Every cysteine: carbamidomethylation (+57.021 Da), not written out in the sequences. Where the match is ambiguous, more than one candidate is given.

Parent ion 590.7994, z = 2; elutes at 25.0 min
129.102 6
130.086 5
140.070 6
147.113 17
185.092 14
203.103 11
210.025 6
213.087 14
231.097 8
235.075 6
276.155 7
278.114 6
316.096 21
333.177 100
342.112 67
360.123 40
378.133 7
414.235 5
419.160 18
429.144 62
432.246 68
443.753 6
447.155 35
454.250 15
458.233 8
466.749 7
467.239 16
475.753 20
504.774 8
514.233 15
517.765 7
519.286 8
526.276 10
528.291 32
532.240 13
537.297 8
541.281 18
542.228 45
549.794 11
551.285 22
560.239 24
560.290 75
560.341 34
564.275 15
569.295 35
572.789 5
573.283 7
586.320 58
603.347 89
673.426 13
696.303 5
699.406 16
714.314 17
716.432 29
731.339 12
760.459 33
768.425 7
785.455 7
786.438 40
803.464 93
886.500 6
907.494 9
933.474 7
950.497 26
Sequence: ETM[+15.9949]SIK[+43.0058]VGEK
Estimated confidence: strong, 90%
Chemical formula: C48H85N13O19S
Calculated monoisotopic mass: 1179.5805 Da
Intensity explained: 55%
Organism: Dehalococcoides mccartyi
Order taken from the database: none
Assigned peaks:
m/z 333.177: y3
m/z 803.464: y7
m/z 603.347: y5
m/z 432.246: y4
m/z 586.320: y5-NH3
m/z 360.123: b3-H2O
m/z 786.438: y7-NH3
m/z 447.155: b4-H2O
m/z 716.432: y6
m/z 950.497: y8
m/z 560.239: b5-H2O
m/z 475.753: y8^2
m/z 147.113: y1
m/z 467.239: y8-NH3^2
m/z 699.406: y6-NH3
m/z 213.087: b2-H2O
m/z 731.339: b6-H2O
m/z 203.103: a2
m/z 526.276: y9^2
m/z 231.097: b2
m/z 276.155: y2
m/z 785.455: y7-H2O
m/z 466.749: y8-H2O^2
m/z 933.474: y8-NH3
m/z 378.133: b3
m/z 517.765: y9-NH3^2
m/z 129.102: y1-H2O
m/z 235.075: M[+15.9949]S internal
m/z 886.500: y8-CH4SO
m/z 443.753: y8-CH4SO^2
m/z 130.086: y1-NH3
m/z 414.235: y4-H2O

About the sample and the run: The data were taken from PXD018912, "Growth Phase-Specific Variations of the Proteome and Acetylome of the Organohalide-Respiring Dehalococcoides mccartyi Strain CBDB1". Derived from Dehalococcoides mccartyi CBDB1. Recorded for this sample: strain: CBDB1; material: cells; medium: carbonate-buffered synthetic medium with acetate, hydrogen and 1,2,3-trichlorobenzene. Proteins were cut into peptides with trypsin.